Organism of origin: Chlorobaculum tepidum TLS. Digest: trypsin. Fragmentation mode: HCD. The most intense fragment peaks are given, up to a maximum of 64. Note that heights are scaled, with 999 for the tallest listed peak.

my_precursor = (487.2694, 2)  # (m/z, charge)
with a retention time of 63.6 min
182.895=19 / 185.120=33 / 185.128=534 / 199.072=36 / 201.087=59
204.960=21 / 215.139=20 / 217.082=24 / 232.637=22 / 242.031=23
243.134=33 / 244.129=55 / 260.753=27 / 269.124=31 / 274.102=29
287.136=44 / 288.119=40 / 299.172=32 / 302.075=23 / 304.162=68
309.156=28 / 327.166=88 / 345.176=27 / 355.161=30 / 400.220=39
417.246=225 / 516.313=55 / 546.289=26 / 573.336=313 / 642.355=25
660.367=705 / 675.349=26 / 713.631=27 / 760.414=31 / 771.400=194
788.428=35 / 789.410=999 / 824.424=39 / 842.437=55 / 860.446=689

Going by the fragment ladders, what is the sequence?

Precursor m/z 487.2694 at 2+ works out to 972.524 Da neutral mass.

For the y series, read from the C-terminus and start from water plus a proton (19.018):
y2 304.162: +285.144 = possibly E + R, or V + W
y3 417.246: +113.084 = L/I
y4 516.313: +99.067 = V
y5 573.336: +57.023 = G
y6 660.367: +87.031 = S
y7 789.410: +129.043 = E
y8 860.446: +71.036 = A
Step from the final y ion to the whole peptide (MH+): 113.09 = L/I

Result: LAESGVL[285.144], incomplete where a mass is shown. I and L are not distinguished.

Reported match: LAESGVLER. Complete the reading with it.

The gap of 285.144 is ER, calculated 285.144.
Total: 972.524 Da calculated, 972.524 Da from the precursor.

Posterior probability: 99%
Ion assignments: 185.128 b2+, 199.072 internal ES-H2O, 201.087 internal AE, 215.139 internal LE-CO, 217.082 internal ES, 243.134 internal LE, 244.129 internal SGV, 274.102 internal ESG, 287.136 y2-NH3+, 288.119 internal AES, 304.162 y2+, 400.220 y3-NH3+, 417.246 y3+, 516.313 y4+, 573.336 y5+, 642.355 y6-H2O+, 660.367 y6+, 771.400 y7-H2O+, 789.410 y7+, 842.437 y8-H2O+, 860.446 y8+